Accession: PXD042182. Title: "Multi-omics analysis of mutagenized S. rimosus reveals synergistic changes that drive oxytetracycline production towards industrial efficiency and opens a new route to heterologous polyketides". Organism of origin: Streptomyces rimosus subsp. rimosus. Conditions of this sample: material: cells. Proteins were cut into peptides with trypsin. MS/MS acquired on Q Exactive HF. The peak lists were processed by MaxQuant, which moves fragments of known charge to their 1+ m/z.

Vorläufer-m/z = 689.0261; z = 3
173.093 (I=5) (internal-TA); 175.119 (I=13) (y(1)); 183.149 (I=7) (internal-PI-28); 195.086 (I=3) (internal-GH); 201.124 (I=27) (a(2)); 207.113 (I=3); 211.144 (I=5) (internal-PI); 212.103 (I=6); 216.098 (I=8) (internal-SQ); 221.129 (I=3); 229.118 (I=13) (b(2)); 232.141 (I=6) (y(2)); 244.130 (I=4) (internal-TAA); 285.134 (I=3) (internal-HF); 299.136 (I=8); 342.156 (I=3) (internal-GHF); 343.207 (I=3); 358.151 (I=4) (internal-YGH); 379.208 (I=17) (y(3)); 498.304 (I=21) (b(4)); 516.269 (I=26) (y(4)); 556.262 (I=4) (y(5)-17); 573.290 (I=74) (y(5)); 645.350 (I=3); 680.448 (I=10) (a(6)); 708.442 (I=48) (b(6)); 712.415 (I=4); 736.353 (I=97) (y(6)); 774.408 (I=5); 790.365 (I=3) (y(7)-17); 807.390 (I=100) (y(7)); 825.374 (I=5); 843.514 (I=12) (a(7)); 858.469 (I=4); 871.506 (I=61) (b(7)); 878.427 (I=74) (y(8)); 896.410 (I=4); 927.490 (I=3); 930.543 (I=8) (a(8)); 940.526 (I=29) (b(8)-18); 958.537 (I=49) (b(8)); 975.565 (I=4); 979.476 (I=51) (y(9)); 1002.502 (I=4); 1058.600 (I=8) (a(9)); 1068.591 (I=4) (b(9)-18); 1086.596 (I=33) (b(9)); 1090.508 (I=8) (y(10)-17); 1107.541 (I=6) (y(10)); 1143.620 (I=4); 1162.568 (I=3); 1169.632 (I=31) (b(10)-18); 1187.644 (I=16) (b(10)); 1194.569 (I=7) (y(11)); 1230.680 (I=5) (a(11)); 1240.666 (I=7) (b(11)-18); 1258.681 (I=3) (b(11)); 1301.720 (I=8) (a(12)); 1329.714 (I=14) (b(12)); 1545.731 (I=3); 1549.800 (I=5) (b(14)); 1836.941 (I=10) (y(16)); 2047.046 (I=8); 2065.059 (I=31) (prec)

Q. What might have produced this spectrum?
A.
- DLLRPIYSQTAAYGHFGR (99%)

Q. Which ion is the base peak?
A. The peak at m/z 807.390 belongs to y(7), i.e. the last 7 residues (AYGHFGR), charge 1+.

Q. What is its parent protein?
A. S-adenosylmethionine synthase (metK, A0ABY3ZBU8), residues 363 to 380.

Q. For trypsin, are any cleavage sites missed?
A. The peptide contains none.